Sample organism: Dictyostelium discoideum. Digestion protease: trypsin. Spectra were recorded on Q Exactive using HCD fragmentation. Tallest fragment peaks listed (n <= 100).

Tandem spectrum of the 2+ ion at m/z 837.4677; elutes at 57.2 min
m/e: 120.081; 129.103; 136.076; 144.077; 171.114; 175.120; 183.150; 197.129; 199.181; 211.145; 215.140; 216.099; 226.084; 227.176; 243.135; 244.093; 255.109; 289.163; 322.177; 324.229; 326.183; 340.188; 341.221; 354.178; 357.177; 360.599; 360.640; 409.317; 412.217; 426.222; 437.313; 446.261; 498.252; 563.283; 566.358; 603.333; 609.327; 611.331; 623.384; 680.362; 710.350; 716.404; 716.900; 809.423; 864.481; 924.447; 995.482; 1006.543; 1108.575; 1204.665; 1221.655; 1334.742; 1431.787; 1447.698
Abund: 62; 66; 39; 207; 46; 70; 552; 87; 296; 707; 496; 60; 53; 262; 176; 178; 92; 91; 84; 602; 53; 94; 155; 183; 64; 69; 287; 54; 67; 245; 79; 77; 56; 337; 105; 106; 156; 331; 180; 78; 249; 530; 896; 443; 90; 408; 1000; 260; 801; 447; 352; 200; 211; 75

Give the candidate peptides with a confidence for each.
EIPLLLADVFHHNR (confidence 0.99)

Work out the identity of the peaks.
995.482 = y8, 716.900 = y12^2 iso1, 1108.575 = y9, 211.145 = int IP, 324.229 = int IPL, 183.150 = int IP-CO, 716.404 = y12^2, 215.140 = a2, 809.423 = y6, 924.447 = y7, 1221.655 = y10, 563.283 = y4, 611.331 = y10^2, 710.350 = y5, 426.222 = y3, 1431.787 = y12, 1334.742 = y11, 243.135 = b2, 566.358 = b5, 340.188 = b3, 289.163 = y2, 322.177 = b3-H2O, 437.313 = int IPLL, 175.120 = y1, 120.081 = immonium F, 498.252 = y8^2
Probably co-isolated: IINEPTAAAIAYGLEK, charge 2, m/z 837.47; its peaks: 227.176 = b2, 341.221 = b3, 446.261 = y4, 609.327 = y5, 680.362 = y6, 864.481 = y8, 1204.665 = y12